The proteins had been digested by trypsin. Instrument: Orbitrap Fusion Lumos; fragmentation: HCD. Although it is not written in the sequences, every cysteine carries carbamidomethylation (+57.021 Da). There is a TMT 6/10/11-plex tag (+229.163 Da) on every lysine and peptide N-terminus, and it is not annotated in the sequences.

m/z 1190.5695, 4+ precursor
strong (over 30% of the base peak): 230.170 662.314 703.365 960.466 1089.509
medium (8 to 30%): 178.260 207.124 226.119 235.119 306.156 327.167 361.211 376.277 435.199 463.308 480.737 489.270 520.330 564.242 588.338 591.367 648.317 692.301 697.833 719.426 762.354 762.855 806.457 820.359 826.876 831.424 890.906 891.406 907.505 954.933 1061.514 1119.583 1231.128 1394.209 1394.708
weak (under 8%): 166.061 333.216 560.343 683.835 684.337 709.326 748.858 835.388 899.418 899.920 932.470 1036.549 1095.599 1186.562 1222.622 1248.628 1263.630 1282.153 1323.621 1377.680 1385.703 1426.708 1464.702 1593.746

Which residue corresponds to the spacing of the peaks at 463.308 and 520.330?
The two peaks differ by 57.022; this matches glycine (G), residue mass 57.021.

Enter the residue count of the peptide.
The peptide is 36 residues long.

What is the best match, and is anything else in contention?
* MQVDQEEPHAEEQQPQTPAENKVESEEM[Oxidation]ETSQAGSK	99%

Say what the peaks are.
- int(PH-28), 207.124
- int(QP), 226.119
- tag ion, 230.170
- int(PH), 235.119
- int(PHA), 306.156
- int(PQT), 327.167
- a1, 333.216
- b1, 361.211
- y1, 376.277
- int(EPHA), 435.199
- y2, 463.308
- b2, 489.270
- y3, 520.330
- a3, 560.343
- int(PHAEE), 564.242
- b3, 588.338
- y4, 591.367
- b9^2, 662.314
- int(PHAEEQ), 692.301
- b10^2, 697.833
- b4, 703.365
- y5, 719.426
- b11^2, 762.354
- b11^2 13C, 762.855
- y6, 806.457
- b12^2, 826.876
- b5, 831.424
- b13^2, 890.906
- b13^2 13C, 891.406
- y7, 907.505
- a6, 932.470
- b14^2, 954.933
- b6, 960.466
- y8, 1036.549
- a7, 1061.514
- b7, 1089.509
- y9-64, 1119.583
- b8, 1186.562
- y10-64, 1248.628
- b9, 1323.621
- y21^2, 1377.680
- y12-64, 1464.702
- y13-64, 1593.746

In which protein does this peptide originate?
Heat shock 70 kDa protein 4 (Hspa4, A0A9J7JVZ4), residues 522 to 557 (shared; other genes: 3).